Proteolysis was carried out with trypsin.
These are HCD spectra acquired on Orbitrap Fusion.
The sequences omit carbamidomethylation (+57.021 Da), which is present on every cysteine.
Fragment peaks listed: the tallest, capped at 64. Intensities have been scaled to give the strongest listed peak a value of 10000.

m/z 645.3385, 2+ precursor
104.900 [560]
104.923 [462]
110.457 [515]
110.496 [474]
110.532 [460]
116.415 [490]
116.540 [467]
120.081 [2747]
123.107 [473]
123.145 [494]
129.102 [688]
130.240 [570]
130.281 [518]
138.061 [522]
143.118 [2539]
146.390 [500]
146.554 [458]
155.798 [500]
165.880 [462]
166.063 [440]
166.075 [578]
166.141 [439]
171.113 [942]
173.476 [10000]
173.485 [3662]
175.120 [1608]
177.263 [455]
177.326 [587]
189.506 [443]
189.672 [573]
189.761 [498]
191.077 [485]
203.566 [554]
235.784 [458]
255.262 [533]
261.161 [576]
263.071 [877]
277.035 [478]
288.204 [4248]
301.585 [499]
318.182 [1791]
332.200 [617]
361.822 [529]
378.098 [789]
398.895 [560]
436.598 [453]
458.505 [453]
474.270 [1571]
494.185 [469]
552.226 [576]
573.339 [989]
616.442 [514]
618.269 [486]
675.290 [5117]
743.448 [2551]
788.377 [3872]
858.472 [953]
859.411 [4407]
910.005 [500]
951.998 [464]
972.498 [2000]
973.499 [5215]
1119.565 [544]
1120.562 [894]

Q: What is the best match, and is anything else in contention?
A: AVFLALGCPEGR
Confidence: almost certain

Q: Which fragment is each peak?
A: 675.290 [y6] | 859.411 [y8] | 788.377 [y7] | 120.081 [immonium F] | 143.118 [a2] | 972.498 [y9] | 318.182 [b3] | 175.120 [y1] | 171.113 [b2] | 332.200 [FLA internal] | 1119.565 [y10] | 618.269 [y5]
Probable second peptide in the scan: GLM[+15.9949]DDVAVADIR, charge 2, m/z 645.82; its peaks: 288.204 [y2] | 474.270 [y4] | 573.339 [y5] | 743.448 [y7] | 858.472 [y8] | 973.499 [y9]